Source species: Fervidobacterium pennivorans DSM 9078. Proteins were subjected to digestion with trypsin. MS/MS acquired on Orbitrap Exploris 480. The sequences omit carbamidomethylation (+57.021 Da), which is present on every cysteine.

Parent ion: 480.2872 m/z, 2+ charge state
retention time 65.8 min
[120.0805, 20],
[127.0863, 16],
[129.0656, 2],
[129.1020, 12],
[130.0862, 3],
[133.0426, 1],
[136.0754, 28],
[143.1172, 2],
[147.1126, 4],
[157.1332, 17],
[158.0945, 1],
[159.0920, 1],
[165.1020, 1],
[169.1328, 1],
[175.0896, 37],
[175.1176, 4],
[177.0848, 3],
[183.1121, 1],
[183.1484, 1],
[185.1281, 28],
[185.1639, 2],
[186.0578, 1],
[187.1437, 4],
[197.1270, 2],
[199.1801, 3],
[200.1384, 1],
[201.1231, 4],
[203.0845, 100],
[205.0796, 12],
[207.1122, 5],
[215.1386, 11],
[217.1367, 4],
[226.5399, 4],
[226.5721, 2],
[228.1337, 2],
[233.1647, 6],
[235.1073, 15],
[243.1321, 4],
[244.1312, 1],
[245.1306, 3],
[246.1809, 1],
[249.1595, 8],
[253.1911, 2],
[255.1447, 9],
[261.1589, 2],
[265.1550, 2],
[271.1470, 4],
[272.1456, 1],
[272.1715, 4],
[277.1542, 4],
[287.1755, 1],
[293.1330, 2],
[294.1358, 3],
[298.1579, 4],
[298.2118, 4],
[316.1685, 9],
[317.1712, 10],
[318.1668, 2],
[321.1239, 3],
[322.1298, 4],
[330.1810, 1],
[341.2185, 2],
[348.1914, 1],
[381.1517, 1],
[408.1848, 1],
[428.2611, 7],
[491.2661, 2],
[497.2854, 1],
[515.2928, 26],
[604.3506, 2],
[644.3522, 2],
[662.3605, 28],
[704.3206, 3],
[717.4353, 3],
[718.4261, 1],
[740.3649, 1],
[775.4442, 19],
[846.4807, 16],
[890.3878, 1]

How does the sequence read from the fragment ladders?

Precursor m/z 480.2872 at 2+ works out to 958.560 Da neutral mass.

The y series goes from the C-terminus, and its starting value is water plus a proton (19.018):
y1 175.1176: +156.0998 = R
y2 272.1715: +97.0539 = P
y ion 428.2611: +156.0896 = a gap (could be R, or G + V, in either order)
y ion 515.2928: +87.0317 = S
y ion 662.3605: +147.0677 = F
y ion 775.4442: +113.0837 = L/I
y ion 846.4807: +71.0365 = A
Spacing between the final y ion and MH+: 113.09 = L/I

Start at 1.007 (a proton) and follow the b series from the N-terminus:
b2 185.1281: +184.1208 = a gap (could be A + L/I, in either order)
b3 298.2118: +113.0837 = L/I

That gives LALFS{156.0896}PR; these steps do not settle the rest. Mass does not tell L from I, so L stands for either.

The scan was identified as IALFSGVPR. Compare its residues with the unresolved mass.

156.0896 Da is GV, whose residues add up to 156.090.
Peptide mass: 958.560 Da (calculated).

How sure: firm
Peak annotations: 120.08 (imm(F)), 157.13 (a2), 158.09 (y1-NH3), 175.12 (y1), 185.13 (b2), 255.14 (y2-NH3), 272.17 (y2), 298.21 (b3), 330.18 (int(LFS-H2O)), 348.19 (int(LFS)), 428.26 (y4), 497.29 (y5-H2O), 515.29 (y5), 644.35 (y6-H2O), 662.36 (y6), 775.44 (y7), 846.48 (y8)